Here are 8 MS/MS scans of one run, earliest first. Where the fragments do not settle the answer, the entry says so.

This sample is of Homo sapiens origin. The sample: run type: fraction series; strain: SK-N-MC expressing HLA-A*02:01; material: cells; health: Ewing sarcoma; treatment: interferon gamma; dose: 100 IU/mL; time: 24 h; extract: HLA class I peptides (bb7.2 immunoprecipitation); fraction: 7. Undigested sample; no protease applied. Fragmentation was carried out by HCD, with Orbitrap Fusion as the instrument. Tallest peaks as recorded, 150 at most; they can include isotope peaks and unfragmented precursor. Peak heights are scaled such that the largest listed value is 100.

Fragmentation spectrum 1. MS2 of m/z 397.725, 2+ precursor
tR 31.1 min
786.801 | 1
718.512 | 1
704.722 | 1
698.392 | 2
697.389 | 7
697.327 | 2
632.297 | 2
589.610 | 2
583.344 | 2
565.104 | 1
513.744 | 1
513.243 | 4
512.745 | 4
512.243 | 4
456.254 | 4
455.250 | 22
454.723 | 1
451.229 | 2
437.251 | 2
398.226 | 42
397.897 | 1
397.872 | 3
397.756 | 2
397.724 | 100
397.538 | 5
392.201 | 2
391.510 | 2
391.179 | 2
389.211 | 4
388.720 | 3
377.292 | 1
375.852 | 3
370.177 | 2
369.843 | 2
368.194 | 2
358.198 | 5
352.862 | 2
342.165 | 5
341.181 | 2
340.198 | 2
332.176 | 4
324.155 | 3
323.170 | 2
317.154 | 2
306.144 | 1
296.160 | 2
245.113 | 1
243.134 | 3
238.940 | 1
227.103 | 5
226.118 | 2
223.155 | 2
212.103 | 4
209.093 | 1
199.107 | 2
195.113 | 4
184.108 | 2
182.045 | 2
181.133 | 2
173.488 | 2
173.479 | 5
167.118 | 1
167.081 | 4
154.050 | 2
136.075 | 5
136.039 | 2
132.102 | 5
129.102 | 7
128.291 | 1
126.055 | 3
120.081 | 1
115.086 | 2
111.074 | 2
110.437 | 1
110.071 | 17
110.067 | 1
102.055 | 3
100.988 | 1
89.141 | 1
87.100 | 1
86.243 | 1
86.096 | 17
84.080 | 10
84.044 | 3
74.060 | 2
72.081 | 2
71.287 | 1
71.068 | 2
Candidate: unassigned

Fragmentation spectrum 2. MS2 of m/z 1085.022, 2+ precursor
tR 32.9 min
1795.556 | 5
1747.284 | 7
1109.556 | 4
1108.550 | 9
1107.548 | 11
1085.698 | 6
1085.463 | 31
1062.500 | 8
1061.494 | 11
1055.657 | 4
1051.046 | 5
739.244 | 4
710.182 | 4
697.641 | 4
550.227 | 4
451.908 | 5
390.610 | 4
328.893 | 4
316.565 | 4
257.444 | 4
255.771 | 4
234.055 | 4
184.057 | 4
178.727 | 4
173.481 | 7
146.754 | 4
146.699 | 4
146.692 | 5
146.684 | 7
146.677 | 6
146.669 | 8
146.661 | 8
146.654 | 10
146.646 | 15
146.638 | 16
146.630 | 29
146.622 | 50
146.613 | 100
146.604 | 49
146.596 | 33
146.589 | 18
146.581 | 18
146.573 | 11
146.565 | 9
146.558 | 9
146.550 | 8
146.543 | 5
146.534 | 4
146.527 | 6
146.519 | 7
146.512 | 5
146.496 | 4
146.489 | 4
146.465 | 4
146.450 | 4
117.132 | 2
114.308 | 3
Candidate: unassigned

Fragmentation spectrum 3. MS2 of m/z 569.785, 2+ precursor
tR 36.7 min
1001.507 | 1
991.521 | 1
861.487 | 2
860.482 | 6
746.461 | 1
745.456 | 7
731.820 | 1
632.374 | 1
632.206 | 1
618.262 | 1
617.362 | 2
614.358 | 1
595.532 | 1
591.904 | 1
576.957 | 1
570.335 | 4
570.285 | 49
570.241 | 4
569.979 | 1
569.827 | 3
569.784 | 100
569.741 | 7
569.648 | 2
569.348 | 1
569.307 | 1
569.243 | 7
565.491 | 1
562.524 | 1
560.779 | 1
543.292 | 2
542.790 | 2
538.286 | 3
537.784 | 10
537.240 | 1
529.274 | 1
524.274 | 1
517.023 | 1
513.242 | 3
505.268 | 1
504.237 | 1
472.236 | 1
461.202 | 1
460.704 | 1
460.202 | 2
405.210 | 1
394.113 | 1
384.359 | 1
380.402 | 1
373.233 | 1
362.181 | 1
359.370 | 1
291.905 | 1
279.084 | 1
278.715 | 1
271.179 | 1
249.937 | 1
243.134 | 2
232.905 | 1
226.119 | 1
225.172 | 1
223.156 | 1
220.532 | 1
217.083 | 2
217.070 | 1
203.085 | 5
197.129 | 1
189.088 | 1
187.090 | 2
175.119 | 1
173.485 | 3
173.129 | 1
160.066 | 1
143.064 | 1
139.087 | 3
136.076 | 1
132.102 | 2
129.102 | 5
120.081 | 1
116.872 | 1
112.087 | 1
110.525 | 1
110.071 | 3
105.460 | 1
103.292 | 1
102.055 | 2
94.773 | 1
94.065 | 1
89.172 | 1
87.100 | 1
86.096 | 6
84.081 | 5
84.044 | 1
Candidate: M[+15.9949]MDKRISEL - 90%
Mods: oxidation on M1; Molecular formula: C46H83N13O16S2; Calculated monoisotopic mass: 1137.5522 Da; Protein match: Apoptosis-stimulating of p53 protein 1 (PPP1R13B, Q96KQ4); Protein positions: 305-313; Order not shown by the fragments: R5-E8
Fragment assignments: 84.044 immonium E-H2O, 84.081 immonium K-NH3, 86.096 immonium L/I, 87.100 immonium L/I isotope, 102.055 immonium E, 112.087 immonium R-NH3, 132.102 y1, 243.134 y2-H2O, 279.084 b2, 373.233 y6++, 394.113 b3, 504.237 b8++, 537.784 precursor-CH4SO++, 538.286 precursor-CH4SO++ isotope, 560.779 precursor-H2O++, 569.784 precursor++, 617.362 y5, 745.456 y6, 746.461 y6 isotope, 860.482 y7, 861.487 y7 isotope, 991.521 y8

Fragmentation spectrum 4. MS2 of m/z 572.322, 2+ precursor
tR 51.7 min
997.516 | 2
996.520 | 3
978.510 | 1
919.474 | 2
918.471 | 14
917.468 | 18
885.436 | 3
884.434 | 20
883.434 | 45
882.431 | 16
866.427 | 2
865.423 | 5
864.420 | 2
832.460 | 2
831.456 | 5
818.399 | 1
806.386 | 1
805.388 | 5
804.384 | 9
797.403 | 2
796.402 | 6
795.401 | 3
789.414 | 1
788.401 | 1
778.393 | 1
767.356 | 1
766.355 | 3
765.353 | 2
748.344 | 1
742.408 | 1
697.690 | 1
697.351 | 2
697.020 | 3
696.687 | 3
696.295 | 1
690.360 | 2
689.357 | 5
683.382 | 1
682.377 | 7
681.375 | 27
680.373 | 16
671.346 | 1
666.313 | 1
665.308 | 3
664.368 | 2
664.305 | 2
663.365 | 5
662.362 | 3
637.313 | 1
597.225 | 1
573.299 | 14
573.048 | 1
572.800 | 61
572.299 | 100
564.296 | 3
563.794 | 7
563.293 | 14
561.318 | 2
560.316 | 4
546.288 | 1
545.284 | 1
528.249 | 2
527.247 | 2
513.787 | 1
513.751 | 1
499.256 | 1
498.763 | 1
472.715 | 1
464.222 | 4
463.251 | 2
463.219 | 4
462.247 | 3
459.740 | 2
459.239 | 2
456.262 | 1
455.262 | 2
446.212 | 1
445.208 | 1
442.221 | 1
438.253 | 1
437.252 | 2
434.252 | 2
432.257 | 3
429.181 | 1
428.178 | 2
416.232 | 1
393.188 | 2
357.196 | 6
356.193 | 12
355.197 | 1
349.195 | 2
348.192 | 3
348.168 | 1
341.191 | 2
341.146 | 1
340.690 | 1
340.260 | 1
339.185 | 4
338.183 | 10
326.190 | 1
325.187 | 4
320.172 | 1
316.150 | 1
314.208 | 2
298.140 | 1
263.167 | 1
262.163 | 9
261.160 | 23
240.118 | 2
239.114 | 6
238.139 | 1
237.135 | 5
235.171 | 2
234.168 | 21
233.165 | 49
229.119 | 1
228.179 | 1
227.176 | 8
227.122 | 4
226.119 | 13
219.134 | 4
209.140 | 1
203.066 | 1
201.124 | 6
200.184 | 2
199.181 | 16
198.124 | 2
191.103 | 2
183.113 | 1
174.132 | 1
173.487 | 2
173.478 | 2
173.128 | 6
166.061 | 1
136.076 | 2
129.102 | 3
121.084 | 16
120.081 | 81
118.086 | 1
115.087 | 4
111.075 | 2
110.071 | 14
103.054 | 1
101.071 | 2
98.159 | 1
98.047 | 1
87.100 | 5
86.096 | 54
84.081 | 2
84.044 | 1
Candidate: LILDEQGRTV - 98%
Mods: none; Molecular formula: C49H86N14O17; Calculated monoisotopic mass: 1142.6295 Da; Protein match: U4/U6 small nuclear ribonucleoprotein Prp3 (PRPF3, O43395); Protein positions: 256-265; Order not shown by the fragments: G7-R8
Fragment assignments: 84.044 immonium E-H2O, 86.096 immonium L/I, 87.100 immonium L/I isotope, 101.071 immonium Q, 118.086 y1, 199.181 a2, 200.184 a2 isotope, 201.124 y2-H2O, 219.134 y2, 227.176 b2, 228.179 b2 isotope, 340.260 b3, 432.257 y4, 459.239 y8++, 459.740 y8++ isotope, 513.787 b9++, 560.316 y5, 561.318 y5 isotope, 671.346 y6-H2O, 689.357 y6, 690.360 y6 isotope, 804.384 y7, 805.388 y7 isotope, 806.386 y7 2nd isotope, 917.468 y8, 918.471 y8 isotope, 919.474 y8 2nd isotope
Probably co-isolated: FLSDPQVHTV/2 at m/z 571.80, with 261.160 b2, 348.192 b3, 356.193 y3, 455.262 y4, 463.219 b4, 680.373 y6, 795.401 y7, 882.431 y8

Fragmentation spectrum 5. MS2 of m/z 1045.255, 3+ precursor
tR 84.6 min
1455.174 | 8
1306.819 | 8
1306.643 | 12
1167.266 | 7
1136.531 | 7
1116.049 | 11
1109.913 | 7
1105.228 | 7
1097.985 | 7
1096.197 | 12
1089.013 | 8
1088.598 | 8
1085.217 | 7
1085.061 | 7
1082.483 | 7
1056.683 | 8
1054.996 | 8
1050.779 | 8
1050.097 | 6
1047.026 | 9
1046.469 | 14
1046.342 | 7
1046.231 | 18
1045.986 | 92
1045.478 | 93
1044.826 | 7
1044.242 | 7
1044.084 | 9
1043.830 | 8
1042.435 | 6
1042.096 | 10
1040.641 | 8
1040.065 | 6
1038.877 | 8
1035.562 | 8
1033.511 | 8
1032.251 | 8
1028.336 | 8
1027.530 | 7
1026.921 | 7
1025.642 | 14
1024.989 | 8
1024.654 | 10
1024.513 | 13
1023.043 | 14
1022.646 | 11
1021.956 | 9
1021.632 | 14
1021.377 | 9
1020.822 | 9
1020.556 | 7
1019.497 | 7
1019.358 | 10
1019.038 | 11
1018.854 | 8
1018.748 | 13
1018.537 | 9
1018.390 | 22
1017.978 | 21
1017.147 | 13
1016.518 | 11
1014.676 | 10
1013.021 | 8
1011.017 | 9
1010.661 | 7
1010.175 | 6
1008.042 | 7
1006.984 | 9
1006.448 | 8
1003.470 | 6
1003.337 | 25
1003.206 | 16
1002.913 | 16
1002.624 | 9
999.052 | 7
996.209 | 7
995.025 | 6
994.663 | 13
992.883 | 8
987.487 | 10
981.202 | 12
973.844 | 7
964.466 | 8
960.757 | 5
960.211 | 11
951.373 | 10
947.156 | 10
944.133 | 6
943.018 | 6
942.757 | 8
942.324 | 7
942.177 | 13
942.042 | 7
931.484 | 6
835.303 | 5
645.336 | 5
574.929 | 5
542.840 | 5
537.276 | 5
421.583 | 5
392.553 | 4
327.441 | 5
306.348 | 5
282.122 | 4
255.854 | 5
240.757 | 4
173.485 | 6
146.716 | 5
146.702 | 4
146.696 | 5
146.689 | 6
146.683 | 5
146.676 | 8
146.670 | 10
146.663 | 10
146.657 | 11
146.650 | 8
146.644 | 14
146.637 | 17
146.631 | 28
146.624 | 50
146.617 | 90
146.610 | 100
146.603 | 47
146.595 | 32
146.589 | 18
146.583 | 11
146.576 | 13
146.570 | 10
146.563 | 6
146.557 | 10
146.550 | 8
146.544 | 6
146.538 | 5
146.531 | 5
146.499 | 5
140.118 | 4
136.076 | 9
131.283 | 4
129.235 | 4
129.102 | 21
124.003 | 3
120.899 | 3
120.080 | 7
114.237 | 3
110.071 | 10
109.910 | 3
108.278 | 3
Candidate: no peptide assigned

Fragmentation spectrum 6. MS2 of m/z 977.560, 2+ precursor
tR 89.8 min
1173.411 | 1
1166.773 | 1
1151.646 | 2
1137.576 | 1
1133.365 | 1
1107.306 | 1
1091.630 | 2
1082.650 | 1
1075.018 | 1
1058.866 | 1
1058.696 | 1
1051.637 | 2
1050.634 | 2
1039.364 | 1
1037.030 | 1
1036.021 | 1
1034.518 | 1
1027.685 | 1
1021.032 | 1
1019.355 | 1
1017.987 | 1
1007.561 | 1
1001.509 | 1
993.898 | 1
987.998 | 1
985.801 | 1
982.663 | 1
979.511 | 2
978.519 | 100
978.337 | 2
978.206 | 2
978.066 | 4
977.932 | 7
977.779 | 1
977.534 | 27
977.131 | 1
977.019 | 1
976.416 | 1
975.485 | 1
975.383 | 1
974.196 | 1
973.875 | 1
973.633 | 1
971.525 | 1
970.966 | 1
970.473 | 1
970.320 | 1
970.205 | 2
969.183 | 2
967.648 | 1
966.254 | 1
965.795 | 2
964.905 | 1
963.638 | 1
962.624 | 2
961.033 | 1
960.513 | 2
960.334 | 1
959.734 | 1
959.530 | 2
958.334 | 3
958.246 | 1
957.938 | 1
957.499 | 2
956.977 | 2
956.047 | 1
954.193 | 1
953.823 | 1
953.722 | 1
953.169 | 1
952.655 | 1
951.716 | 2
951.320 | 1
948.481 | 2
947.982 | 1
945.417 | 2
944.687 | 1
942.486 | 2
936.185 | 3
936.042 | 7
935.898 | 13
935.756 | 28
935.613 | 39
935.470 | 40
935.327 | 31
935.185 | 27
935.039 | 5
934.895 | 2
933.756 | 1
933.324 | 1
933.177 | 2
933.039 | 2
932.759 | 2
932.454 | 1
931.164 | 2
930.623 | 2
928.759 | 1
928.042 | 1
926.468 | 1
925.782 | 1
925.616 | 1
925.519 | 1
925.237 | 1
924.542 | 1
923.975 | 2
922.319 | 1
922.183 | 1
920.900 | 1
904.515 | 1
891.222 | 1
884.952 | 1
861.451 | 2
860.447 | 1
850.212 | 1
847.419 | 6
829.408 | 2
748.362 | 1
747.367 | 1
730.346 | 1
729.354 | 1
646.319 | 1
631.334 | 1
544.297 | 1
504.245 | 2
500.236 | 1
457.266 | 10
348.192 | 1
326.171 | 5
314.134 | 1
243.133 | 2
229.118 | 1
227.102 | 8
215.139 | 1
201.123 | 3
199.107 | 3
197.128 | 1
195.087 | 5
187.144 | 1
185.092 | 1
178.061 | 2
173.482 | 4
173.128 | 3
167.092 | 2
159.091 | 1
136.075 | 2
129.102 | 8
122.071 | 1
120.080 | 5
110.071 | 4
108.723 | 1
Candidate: not identified

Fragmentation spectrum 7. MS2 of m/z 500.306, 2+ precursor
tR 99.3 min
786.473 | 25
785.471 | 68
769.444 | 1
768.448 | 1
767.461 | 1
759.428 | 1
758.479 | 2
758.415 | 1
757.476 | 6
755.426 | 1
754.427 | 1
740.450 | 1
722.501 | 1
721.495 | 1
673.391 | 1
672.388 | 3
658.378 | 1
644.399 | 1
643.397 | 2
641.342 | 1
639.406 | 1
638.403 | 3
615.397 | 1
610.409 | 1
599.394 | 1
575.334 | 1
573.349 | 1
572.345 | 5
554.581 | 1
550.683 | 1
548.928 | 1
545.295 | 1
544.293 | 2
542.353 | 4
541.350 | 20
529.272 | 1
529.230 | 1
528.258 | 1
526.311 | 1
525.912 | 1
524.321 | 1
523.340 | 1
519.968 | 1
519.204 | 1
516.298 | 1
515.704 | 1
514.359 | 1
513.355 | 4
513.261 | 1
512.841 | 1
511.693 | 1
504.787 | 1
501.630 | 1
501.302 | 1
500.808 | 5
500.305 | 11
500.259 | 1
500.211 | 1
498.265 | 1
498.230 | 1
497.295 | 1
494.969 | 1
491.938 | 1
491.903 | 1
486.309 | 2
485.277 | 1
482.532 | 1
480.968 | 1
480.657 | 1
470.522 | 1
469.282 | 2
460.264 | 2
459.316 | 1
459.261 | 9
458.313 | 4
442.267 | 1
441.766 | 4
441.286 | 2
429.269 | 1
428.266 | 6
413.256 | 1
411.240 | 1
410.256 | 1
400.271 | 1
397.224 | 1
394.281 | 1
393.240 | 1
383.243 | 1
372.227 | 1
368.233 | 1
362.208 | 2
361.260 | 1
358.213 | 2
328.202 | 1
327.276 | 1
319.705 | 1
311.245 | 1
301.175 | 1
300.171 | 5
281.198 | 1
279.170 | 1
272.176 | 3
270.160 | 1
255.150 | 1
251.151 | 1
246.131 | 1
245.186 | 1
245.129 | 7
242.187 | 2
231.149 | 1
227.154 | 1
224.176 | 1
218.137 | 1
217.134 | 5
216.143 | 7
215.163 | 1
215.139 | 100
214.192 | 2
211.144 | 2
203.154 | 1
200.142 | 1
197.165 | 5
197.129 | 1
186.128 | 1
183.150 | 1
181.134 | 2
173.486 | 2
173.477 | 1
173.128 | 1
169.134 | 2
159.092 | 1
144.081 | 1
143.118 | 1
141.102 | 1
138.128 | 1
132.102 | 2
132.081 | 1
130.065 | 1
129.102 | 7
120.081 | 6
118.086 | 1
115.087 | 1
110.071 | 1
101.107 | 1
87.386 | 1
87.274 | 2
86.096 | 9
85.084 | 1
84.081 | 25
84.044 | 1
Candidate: KIWLPFPV - 95%
Mods: none; Molecular formula: C53H78N10O9; Calculated monoisotopic mass: 998.5953 Da; Protein match: Transmembrane emp24 domain-containing protein 5 (TMED5, Q9Y3A6); Protein positions: 4-11; Order not shown by the fragments: K1-I2
Fragment assignments: 84.081 immonium K-NH3, 85.084 immonium K-NH3 isotope, 86.096 immonium L/I, 101.107 a1, 118.086 y1, 120.081 immonium F, 159.092 immonium W, 183.150 LP-CO internal, 197.129 y2-H2O, 211.144 LP internal, 214.192 a2, 215.139 y2, 216.143 y2 isotope, 217.134 PF-CO internal, 218.137 PF-CO internal isotope, 224.176 b2-H2O, 242.187 b2, 245.129 PF internal, 246.131 PF internal isotope, 272.176 IW-CO internal, 300.171 IW internal, 301.175 IW internal isotope, 319.705 b5++, 358.213 LPF internal, 362.208 y3, 393.240 b6++, 397.224 WLP internal, 400.271 a3, 410.256 b3-H2O, 411.240 b3-NH3, 413.256 IWL internal, 428.266 b3, 429.269 b3 isotope, 441.766 b7++, 442.267 b7++ isotope, 459.261 y4, 460.264 y4 isotope, 500.305 precursor++, 500.808 precursor++ isotope, 513.355 a4, 514.359 a4 isotope, 523.340 b4-H2O, 524.321 b4-NH3, 541.350 b4, 542.353 b4 isotope, 544.293 WLPF internal, 545.295 WLPF internal isotope, 572.345 y5, 573.349 y5 isotope, 610.409 a5, 638.403 b5, 639.406 b5 isotope, 757.476 a6, 758.479 a6 isotope, 767.461 b6-H2O, 768.448 b6-NH3, 785.471 b6, 786.473 b6 isotope

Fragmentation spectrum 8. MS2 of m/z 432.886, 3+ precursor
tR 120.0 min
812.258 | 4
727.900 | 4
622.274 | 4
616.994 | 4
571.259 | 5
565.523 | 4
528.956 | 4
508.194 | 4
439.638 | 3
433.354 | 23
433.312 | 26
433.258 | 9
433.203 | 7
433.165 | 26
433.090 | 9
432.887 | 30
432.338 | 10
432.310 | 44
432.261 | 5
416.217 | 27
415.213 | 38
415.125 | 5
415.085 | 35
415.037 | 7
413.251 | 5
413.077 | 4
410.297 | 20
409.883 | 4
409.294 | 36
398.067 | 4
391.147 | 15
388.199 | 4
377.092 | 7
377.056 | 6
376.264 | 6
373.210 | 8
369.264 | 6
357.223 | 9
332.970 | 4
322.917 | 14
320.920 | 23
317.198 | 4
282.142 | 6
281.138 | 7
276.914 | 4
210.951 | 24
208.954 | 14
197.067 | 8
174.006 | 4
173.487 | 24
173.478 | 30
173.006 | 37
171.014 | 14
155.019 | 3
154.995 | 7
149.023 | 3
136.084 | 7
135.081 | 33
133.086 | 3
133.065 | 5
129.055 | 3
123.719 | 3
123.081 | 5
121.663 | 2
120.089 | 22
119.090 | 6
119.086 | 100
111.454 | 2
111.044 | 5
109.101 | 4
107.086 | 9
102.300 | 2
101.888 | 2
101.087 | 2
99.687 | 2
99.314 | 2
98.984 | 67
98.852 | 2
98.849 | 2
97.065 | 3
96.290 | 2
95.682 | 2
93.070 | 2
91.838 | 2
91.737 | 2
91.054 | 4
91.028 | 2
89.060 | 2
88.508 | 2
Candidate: unidentified